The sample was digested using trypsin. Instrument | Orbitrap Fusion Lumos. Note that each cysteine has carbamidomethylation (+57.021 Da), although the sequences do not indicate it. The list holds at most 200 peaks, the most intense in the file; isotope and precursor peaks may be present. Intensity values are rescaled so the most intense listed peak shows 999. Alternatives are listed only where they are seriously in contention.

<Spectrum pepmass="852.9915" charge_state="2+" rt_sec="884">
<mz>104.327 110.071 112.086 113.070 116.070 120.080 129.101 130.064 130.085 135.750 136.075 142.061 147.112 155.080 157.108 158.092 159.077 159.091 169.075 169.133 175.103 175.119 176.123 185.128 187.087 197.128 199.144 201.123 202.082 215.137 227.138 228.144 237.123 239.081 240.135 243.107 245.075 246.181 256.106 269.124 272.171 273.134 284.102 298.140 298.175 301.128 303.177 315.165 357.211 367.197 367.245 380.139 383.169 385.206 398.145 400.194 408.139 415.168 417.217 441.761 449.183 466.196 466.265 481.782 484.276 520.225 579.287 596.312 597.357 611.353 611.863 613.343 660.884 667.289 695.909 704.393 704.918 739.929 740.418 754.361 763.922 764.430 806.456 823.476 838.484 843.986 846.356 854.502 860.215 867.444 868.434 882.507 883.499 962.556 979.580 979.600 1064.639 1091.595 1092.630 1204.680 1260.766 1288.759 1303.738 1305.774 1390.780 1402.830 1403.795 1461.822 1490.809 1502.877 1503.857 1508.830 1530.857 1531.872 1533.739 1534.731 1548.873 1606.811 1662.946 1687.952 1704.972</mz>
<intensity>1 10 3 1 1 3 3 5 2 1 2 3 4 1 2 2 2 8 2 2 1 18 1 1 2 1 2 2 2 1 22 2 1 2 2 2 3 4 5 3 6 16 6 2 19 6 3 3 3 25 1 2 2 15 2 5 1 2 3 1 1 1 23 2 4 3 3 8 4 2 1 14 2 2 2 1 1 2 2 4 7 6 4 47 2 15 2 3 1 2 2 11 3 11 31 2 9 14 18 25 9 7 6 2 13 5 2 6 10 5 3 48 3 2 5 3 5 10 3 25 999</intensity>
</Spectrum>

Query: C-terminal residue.
Residue: arginine (R).

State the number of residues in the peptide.
15 amino acid residues.

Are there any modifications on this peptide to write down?
Yes, modified as follows: acetylation on the N-terminus.

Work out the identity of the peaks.
ion	m/z
y1 +R	175.119
y2 +Q	303.177
y3 +N	417.217
y5 +PV	613.343
y7 +PL	823.476
y8 +R	979.580
y10++ +LE	611.353
y11++ +V	660.884
y13++ +AS	739.929
b2 +(ac)-AL	227.138
b3 +A	298.175
b4 +S	385.206
b5 +V	484.276
b6 +L	597.357
b8 +ER	882.507
b8++	441.761
b10 +PL	1092.630
b12 +PV	1288.759
b14 +NQ	1530.857
y1-H2O	157.108
y1-NH3	158.092
y3-NH3	400.194
y5-NH3	596.312
y7-NH3	806.456
y8-NH3	962.556
y8-NH3++	481.782
y9-NH3	1091.595
y10-NH3	1204.680
y11-NH3	1303.738
y12-NH3	1390.780
y13-NH3	1461.822
b4-H2O	367.197
b5-H2O	466.265
a2	199.144
a4	357.211
a8	854.502
a10	1064.639
a12	1260.766
precursor-H2O++	843.986
precursor	1704.972
internal-RPL	367.245
Imm-R-NH3	112.086
y1 isotope	176.123
b2 isotope	228.144
b14 isotope	1531.872

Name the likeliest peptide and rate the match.
#1 (ac)-ALASVLERPLPVNQR (secure, 99%)